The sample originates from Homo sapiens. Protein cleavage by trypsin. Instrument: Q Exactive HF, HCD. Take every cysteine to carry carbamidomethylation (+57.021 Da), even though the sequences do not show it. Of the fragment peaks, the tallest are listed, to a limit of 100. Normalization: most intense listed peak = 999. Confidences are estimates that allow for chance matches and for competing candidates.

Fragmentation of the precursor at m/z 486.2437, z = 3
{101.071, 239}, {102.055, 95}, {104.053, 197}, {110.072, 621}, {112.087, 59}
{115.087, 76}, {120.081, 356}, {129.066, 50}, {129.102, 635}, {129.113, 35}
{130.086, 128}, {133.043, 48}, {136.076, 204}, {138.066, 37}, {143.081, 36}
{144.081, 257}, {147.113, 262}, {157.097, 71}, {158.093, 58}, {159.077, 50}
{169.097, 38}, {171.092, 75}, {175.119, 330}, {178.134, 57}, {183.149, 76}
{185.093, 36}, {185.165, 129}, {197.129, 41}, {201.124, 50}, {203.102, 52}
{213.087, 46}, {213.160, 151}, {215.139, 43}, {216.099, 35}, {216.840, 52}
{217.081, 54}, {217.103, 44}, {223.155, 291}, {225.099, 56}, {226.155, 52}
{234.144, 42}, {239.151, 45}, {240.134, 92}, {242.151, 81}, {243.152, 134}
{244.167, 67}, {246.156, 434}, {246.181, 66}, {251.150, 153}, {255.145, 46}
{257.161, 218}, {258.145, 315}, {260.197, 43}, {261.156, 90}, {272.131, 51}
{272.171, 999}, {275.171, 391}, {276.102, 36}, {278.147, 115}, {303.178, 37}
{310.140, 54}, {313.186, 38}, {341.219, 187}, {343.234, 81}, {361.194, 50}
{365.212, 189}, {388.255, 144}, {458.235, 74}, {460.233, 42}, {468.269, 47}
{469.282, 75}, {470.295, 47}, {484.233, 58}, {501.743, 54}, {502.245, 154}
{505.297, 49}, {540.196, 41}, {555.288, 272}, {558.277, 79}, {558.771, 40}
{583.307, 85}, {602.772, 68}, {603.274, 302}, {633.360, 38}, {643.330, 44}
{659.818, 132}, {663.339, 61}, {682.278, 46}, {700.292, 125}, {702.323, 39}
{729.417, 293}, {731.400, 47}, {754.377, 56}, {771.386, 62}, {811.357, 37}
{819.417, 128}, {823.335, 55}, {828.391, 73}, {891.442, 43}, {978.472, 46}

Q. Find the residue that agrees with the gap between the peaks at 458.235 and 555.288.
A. That is a gap of 97.053, so it matches proline (P) (residue mass 97.053).

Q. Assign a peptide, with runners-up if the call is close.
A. MPIHSHAQPPDAR
Assignment confidence: almost certain

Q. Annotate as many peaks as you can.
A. 101.071 imm(Q), 104.053 imm(M), 110.072 imm(H), 112.087 imm(R-NH3), 129.113 imm(R), 158.093 y1-NH3, 175.119 y1, 246.156 y2, 278.147 y5++, 458.235 y4, 555.288 y5, 663.339 y12++, 754.377 y7, 891.442 y8, 978.472 y9

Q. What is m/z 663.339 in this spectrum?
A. The peak at m/z 663.339 is y12++: the last 12 residues (PIHSHAQPPDAR), charge 2+.